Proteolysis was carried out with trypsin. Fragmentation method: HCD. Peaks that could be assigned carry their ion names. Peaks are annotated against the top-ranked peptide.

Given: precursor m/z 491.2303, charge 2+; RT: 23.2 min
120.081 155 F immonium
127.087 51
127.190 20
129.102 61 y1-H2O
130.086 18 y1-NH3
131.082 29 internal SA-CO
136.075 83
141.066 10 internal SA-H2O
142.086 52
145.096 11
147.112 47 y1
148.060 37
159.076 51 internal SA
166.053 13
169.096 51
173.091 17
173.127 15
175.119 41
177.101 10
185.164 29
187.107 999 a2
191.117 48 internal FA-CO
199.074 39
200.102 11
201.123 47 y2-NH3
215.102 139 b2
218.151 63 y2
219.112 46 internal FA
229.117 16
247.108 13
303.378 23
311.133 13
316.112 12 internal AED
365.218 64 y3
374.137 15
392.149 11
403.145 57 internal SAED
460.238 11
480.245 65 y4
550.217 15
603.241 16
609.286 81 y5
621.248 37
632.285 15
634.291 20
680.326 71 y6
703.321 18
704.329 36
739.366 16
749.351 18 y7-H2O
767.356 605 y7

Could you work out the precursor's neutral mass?
The calculation (m/z − 1.00728) × 2 returns 980.446 Da.

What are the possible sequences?
DVSAEDFAK - 99%